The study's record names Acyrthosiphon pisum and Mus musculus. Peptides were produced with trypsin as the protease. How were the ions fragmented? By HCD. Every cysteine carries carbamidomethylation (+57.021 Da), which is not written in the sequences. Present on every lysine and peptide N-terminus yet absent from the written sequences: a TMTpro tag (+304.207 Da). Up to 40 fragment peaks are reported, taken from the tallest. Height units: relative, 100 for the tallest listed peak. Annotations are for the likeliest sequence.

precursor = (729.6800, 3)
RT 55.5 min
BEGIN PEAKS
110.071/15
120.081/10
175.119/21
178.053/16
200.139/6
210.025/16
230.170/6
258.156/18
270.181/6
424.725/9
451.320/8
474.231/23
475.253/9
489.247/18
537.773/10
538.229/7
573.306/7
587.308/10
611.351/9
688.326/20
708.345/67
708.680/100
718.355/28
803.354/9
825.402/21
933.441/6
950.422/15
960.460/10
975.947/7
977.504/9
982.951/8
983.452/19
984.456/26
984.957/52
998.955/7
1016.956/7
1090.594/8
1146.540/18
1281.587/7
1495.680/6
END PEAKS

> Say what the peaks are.
175.119 is y1, 538.229 is y4, 424.725 is b4^2+, 489.247 is b5^2+, 537.773 is b6^2+, 587.308 is b7^2+, 718.355 is b9^2+, 825.402 is b11^2+, 933.441 is b13^2+, 258.156 is y2-CH4SO, 474.231 is y4-CH4SO, 688.326 is y6-CH4SO, 803.354 is y7-CH4SO, 950.422 is y8-CH4SO, 1146.540 is y10-CH4SO, 960.460 is b5-NH3, 708.345 is parent-CH4SO^3+, 120.081 is imm(F), 708.680 is parent-CH4SO^3+ isotope

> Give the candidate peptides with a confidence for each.
#1 EREEEPVFDVDSEM(ox)R | 0.99

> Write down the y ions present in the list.
y1 and y4.

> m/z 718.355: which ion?
The ion b9^2+ accounts for m/z 718.355: the first 9 residues (EREEEPVFD), charge 2+.

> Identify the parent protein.
Titin (Ttn, A2ASS6, Mus musculus), residues 27968 to 27982.

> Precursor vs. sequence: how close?
With a calculated m/z of 729.6780, the error comes to +2.7 ppm.